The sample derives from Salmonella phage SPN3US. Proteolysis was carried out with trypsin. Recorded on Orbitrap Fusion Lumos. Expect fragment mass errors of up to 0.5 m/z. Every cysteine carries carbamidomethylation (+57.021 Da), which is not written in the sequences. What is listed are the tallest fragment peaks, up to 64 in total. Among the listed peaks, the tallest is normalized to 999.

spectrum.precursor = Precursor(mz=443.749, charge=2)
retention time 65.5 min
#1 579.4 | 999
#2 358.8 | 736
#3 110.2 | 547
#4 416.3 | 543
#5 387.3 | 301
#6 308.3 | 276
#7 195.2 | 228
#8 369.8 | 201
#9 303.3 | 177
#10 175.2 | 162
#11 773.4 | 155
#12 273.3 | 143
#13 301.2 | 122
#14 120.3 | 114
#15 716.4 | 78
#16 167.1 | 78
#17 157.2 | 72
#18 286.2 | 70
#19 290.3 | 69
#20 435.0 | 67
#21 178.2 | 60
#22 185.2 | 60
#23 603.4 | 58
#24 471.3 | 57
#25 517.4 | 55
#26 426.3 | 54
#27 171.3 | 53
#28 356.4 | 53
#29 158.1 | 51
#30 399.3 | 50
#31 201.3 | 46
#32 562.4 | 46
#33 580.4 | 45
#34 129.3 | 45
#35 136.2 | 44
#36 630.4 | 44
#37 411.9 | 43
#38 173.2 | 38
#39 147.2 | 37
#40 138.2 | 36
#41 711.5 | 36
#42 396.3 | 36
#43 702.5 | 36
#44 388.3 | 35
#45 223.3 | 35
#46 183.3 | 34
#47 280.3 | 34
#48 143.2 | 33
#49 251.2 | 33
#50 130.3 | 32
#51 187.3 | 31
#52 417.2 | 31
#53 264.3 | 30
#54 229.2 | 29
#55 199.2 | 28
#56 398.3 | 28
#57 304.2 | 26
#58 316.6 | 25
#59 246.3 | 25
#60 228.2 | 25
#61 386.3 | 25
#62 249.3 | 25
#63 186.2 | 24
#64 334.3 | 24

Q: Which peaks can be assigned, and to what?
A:
- H immonium, 110.2
- Y immonium, 136.2
- a2, 143.2
- y1-H2O, 157.2
- b2, 171.3
- y1, 175.2
- y2-H2O, 228.2
- y2, 246.3
- a3, 280.3
- y3-NH3, 286.2
- y3, 303.3
- b3, 308.3
- y6^2+, 358.8
- y7^2+, 387.3
- y4-NH3, 399.3
- y4, 416.3
- y4 isotope, 417.2
- b4, 471.3
- y5-NH3, 562.4
- y5, 579.4
- y5 isotope, 580.4
- y6, 716.4
- y7, 773.4

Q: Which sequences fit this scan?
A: LGHYLGAR
Confidence in the match: 0.99
Other candidates: -

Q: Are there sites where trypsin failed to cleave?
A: Zero.

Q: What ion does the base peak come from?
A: Identity of m/z 579.4: y5 - the last 5 residues (YLGAR), charge 1+.